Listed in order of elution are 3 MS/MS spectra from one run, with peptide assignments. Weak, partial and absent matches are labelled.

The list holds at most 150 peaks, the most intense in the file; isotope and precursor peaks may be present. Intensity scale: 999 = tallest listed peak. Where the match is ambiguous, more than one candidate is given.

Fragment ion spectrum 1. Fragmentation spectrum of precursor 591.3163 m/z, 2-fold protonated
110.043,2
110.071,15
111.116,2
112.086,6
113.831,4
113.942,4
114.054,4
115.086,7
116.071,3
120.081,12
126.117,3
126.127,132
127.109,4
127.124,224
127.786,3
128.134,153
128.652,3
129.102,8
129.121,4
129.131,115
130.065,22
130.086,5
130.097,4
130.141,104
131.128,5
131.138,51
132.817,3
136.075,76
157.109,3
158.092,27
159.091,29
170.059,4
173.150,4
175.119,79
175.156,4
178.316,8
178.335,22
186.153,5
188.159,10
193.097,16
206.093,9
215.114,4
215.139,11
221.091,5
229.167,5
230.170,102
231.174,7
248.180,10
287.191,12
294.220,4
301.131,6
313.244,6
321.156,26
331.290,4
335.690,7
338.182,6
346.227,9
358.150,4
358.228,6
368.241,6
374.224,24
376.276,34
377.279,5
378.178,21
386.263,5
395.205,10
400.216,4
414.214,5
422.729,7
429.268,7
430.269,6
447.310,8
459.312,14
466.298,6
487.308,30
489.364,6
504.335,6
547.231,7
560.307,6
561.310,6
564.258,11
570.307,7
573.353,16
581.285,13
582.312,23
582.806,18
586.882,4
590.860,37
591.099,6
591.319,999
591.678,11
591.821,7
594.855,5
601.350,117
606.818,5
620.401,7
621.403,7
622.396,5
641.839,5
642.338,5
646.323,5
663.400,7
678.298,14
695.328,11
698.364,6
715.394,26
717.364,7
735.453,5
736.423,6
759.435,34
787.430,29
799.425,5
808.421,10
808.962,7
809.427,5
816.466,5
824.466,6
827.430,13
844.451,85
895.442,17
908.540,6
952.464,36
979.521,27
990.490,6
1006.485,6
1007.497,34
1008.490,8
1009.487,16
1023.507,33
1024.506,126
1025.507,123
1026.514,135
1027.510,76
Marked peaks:
112.086 → Imm-R-NH3
126.117 → reporter
126.127 → reporter
127.124 → reporter
128.134 → reporter
129.131 → reporter
130.141 → reporter
131.138 → reporter
136.075 → Imm-Y
157.109 → y1-H2O
158.092 → y1-NH3
159.091 → Imm-W
175.119 → y1
193.097 → int GY-CO
221.091 → int GY
230.170 → intact tag
231.174 → intact tag isotope
287.191 → b1
301.131 → int NW
321.156 → y2-NH3
338.182 → y2
346.227 → a2
358.150 → int NWG
374.224 → b2
378.178 → y3-NH3
395.205 → y3
414.214 → int LNW
459.312 → a3
487.308 → b3
564.258 → y4-NH3
573.353 → a4
581.285 → y4
582.312 → prec-H2O++
582.806 → prec-NH3++
591.319 → prec++
591.821 → prec++ isotope
601.350 → b4
678.298 → y5-NH3
695.328 → y5
759.435 → a5
787.430 → b5
827.430 → b6-NH3
844.451 → b6
895.442 → y7
990.490 → b7-NH3
Ranked matches:
- [+229.1629]-GSLNWGYR (99%)

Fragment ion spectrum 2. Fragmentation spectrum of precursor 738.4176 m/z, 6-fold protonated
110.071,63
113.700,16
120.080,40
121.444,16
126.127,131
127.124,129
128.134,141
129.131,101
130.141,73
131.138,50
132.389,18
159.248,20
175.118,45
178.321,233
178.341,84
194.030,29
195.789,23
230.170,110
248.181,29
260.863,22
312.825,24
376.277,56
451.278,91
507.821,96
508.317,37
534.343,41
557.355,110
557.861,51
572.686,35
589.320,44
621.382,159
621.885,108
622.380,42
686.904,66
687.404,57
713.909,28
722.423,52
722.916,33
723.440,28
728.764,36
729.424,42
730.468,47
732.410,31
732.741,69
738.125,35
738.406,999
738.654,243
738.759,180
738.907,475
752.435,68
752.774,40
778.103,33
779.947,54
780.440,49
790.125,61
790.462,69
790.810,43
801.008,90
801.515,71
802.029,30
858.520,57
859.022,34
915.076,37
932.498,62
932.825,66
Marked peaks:
110.071 → Imm-H
126.127 → reporter
127.124 → reporter
128.134 → reporter
129.131 → reporter
130.141 → reporter
131.138 → reporter
175.118 → y1
230.170 → intact tag
451.278 → b4++
507.821 → b5++
534.343 → y10+++
557.355 → b6++
557.861 → b6++ isotope
572.686 → y11+++
621.382 → b7++
621.885 → b7++ isotope
686.904 → b8++
687.404 → b8++ isotope
713.909 → b9-NH3++
722.423 → b9++
728.764 → y15+++
752.435 → y16+++
752.774 → y16+++ isotope
790.125 → y17+++
790.462 → y17+++ isotope
801.008 → y10++
801.515 → y10++ isotope
858.520 → y11++
859.022 → y11++ isotope
915.076 → y12++
Ranked matches:
- [+229.1629]-K[+229.1629]ENALVQMADGNQAQLAMSHLN[+0.9840]GHK[+229.1629]LHGK[+229.1629]PIR picked at isotope +1 (70%)
- [+229.1629]-K[+229.1629]ENALVQMADGNQAQLAMSHLNGHK[+229.1629]LHGK[+229.1629]PIR picked at isotope +2 (15%)

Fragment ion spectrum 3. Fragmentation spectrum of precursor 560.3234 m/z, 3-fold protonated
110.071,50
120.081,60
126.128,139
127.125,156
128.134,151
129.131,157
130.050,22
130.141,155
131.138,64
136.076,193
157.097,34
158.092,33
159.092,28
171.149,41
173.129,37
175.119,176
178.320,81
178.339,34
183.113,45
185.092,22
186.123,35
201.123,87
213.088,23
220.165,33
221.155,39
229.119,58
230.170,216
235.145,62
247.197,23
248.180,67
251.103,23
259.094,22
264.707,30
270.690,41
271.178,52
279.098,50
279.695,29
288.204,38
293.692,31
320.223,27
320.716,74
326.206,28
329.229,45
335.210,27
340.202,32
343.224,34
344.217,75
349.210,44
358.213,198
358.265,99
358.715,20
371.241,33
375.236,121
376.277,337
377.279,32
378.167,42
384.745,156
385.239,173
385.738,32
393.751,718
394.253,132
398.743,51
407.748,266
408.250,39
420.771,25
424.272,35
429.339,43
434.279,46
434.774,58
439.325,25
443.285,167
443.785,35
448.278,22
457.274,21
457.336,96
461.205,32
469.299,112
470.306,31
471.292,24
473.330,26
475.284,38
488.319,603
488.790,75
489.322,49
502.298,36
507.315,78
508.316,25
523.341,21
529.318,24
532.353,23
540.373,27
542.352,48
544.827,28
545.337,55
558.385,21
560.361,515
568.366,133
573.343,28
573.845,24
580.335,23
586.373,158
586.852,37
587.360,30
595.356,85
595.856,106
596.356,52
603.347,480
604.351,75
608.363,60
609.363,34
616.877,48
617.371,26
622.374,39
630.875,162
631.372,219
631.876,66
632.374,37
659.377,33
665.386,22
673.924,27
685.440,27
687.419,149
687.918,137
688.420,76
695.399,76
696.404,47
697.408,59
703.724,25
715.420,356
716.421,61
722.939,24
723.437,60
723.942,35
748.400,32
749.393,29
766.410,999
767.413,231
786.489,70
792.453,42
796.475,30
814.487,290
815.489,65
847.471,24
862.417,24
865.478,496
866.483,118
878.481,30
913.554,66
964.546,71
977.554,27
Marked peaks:
126.128 → reporter
127.125 → reporter
128.134 → reporter
129.131 → reporter
130.141 → reporter
131.138 → reporter
136.076 → Imm-Y
158.092 → y1-NH3
173.129 → int LS-CO
175.119 → y1
183.113 → int LS-H2O
201.123 → int LS
220.165 → b2-H2O++
229.119 → int VE
230.170 → intact tag
251.103 → int YD-CO
259.094 → int EE
271.178 → y2-NH3
279.098 → int YD
288.204 → y2
293.692 → b3++
349.210 → b4-H2O++
358.213 → b4++
358.715 → b4++ isotope
375.236 → y3
378.167 → int VYD
398.743 → b5-H2O++
407.748 → b5++
408.250 → b5++ isotope
429.339 → a2
439.325 → b2-H2O
448.278 → b6-H2O++
457.336 → b2
470.306 → y4-H2O
471.292 → y4-NH3
488.319 → y4
489.322 → y4 isotope
558.385 → a3
568.366 → b3-H2O
586.373 → b3
603.347 → y5
604.351 → y5 isotope
687.419 → a4
688.420 → a4 isotope
697.408 → b4-H2O
715.420 → b4
716.421 → b4 isotope
748.400 → y6-H2O
766.410 → y6
767.413 → y6 isotope
786.489 → a5
796.475 → b5-H2O
814.487 → b5
815.489 → b5 isotope
847.471 → y7-H2O
865.478 → y7
866.483 → y7 isotope
913.554 → b6
964.546 → y8
Ranked matches:
- K[+229.1629]VEEVVYDLSIR (95%)

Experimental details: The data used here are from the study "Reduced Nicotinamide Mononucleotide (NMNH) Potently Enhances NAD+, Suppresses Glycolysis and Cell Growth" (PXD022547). Source organism: Homo sapiens. Conditions of this sample: material: cultured cells. Enzyme: trypsin. Fragmentation by HCD; spectra measured on Orbitrap Fusion Lumos.